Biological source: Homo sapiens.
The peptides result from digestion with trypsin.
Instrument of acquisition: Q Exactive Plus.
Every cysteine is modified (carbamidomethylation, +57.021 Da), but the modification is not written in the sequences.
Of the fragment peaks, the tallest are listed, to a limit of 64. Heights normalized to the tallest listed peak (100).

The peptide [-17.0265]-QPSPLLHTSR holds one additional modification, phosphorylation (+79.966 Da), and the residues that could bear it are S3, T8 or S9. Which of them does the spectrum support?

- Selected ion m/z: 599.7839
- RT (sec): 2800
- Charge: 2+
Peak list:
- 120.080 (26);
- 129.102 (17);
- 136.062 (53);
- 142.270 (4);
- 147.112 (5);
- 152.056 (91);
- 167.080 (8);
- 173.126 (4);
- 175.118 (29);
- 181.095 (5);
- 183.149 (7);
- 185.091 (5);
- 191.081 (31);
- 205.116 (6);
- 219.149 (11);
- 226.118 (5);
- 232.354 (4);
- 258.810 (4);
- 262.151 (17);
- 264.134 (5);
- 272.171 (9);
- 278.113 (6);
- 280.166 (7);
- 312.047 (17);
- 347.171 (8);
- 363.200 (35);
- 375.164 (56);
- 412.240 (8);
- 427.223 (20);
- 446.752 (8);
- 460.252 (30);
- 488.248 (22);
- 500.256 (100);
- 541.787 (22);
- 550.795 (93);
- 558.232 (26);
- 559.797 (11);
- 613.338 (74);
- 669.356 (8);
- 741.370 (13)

y3 at 363.200, y4 at 500.256 and y5 at 613.338 can be matched with the modification on S3, but not with it on T8. Judged by y3 at 363.200, y4 at 500.256 and y5 at 613.338, the fit is to S3 and not to S9. The modification resides on S3; written in full, [-17.0265]-QPS[+79.9663]PLLHTSR.

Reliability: 99%
Peak assignments:
- y1, 175.118
- a2, 181.095
- b2-H2O, 191.081
- y2, 262.151
- b3-H3PO4, 278.113
- y3, 363.200
- b4-H3PO4, 375.164
- y7^2, 412.240
- y8-H3PO4^2, 446.752
- b5-H3PO4, 488.248
- y4, 500.256
- p-H3PO4^2, 550.795
- y5, 613.338